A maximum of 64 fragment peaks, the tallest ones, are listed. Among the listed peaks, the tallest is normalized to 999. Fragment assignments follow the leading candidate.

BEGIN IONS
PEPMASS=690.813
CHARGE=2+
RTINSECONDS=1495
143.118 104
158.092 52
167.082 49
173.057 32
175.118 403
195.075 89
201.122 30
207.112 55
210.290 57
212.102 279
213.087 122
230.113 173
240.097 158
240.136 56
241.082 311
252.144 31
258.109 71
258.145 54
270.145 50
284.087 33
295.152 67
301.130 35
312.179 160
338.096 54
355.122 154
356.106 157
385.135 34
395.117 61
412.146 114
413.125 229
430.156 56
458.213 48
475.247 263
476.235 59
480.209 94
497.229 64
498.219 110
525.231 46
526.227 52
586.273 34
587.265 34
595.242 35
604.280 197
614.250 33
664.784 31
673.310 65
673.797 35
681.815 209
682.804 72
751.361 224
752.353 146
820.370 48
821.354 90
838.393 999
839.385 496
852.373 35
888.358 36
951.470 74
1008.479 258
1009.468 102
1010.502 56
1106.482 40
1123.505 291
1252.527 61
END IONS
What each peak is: 838.393 is y(6), 175.118 is y(1), 241.082 is b(2)-NH3, 1123.505 is y(9), 475.247 is y(3), 1008.479 is y(8), 413.125 is b(4)-NH3, 751.361 is y(5), 681.815 is precursor-H2O++, 604.280 is y(4), 230.113 is a(2), 312.179 is y(2), 240.097 is b(2)-H2O, 356.106 is b(3)-NH3, 355.122 is b(3)-H2O, 412.146 is b(4)-H2O, 821.354 is y(6)-NH3, 951.470 is y(7), 258.109 is b(2), 295.152 is y(2)-NH3, 476.235 is y(7)++, 240.136 is internal GIS-H2O, 430.156 is b(4), 258.145 is internal GIS, 158.092 is y(1)-NH3, 458.213 is y(3)-NH3, 820.370 is y(6)-H2O, 525.231 is b(5)-H2O, 1106.482 is y(9)-NH3, 888.358 is b(8)-H2O, 301.130 is internal YH, 595.242 is b(10)-NH3++, 587.265 is y(4)-NH3, 586.273 is y(4)-H2O, 173.057 is internal DG, 201.122 is internal IS
Likeliest peptide: QEDGISFEYHR
Reliability: very high
Other possibilities: none
Modifications: none | Formula: C60H85N17O21 | Calculated monoisotopic mass: 1379.6106 Da | Bonds covered: 9 of 10 | From protein: Carboxypeptidase E (CPE, P16870) | Protein's organism: Homo sapiens | Cleavage: one end was not made by the enzyme

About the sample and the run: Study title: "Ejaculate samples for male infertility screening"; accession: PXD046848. Sample origin: Homo sapiens. The study compares the proteome of whole ejaculate with the proteomes of seminal plasma and spermatozoa separated from the same ejaculate. The aim is to judge whether ejaculate can serve as a simple specimen for protein markers of male fertility. Semen came from three healthy normozoospermic fertile donors; each fraction was measured by label-free shotgun proteomics with technical replicate injections. Experimental condition: material: seminal plasma; clinical group: healthy normozoospermic fertile. Peptides were generated by digestion with trypsin. Acquisition instrument: Q Exactive HF.